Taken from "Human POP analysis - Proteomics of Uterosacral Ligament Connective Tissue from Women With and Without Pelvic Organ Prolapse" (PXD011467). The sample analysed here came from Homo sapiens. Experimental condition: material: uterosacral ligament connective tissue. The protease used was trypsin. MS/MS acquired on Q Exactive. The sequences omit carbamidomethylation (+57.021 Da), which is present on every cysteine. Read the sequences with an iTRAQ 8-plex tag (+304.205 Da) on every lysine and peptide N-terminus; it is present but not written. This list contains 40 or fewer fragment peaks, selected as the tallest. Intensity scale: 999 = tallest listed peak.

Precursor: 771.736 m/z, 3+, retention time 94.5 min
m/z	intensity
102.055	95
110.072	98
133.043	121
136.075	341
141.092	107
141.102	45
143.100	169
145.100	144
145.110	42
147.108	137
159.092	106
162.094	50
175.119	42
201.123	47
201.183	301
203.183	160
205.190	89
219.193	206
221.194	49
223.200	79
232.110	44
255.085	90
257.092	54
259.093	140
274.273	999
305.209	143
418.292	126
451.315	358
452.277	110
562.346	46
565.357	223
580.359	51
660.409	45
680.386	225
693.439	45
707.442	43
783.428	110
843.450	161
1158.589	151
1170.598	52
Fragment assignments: y1 at 451.315; y4 at 783.428; b1 at 452.277; b2 at 565.357; b3 at 680.386; b4 at 843.450; b7 at 1158.589; imm(C(cam)) at 133.043; imm(Y) at 136.075; intact tag at 305.209
Proposed peptides:
- FLDYLSDLCVSMNK, 0.99
Modifications: only the fixed ones | Molecular formula: C89[13C]14H165N23[15N]2O30S2 | Theoretical neutral mass: 2312.2006 Da | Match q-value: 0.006 | Source protein: Inositol 1,4,5-trisphosphate-gated calcium channel ITPR1 (ITPR1, Q14643) | Order not shown by the fragments: L5-D7, L8-V10, S11-N13